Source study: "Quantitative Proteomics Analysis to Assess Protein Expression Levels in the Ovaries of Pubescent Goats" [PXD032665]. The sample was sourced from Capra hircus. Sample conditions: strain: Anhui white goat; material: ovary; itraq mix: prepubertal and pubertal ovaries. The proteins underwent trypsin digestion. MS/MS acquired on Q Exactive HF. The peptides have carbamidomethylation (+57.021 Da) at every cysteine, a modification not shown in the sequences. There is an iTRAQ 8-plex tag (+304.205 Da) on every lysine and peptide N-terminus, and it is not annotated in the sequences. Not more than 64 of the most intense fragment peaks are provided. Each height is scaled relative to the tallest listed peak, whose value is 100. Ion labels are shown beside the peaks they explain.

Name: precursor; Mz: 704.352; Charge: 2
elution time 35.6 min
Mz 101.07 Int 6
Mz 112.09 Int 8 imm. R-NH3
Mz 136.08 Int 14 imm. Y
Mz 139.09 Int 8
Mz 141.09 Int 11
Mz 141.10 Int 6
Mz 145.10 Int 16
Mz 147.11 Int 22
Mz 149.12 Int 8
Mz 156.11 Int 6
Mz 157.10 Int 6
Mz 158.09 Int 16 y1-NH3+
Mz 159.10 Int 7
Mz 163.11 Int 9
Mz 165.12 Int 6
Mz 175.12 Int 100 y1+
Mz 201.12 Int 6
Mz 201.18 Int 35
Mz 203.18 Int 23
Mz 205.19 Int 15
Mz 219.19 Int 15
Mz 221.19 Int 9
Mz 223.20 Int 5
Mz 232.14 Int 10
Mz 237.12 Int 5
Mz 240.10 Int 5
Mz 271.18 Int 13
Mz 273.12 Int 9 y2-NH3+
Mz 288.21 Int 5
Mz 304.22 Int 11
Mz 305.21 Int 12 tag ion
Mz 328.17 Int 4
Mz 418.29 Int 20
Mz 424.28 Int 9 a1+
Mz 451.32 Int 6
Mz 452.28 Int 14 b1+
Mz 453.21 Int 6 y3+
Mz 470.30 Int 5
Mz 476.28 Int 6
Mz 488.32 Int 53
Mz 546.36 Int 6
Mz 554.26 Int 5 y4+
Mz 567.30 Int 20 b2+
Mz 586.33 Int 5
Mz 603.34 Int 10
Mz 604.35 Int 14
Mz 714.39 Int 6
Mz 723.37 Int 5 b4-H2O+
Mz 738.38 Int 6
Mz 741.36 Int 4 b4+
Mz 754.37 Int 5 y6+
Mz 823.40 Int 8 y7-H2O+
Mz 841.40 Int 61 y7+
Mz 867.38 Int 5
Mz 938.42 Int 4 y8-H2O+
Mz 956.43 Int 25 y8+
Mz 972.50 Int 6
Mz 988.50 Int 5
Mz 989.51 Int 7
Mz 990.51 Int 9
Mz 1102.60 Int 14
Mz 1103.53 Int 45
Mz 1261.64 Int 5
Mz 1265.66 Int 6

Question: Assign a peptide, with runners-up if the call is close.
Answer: FN[Deamidated]SSITYDR (99%)

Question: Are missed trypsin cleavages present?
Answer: The peptide contains none.

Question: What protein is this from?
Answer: Argininosuccinate lyase (ASL, A0A8C2RL59), residues 24 to 32; the same sequence is also encoded elsewhere (other genes: 1).

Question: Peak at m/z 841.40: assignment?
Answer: m/z 841.40 represents y7+, namely the last 7 residues (SSITYDR), charge 1+.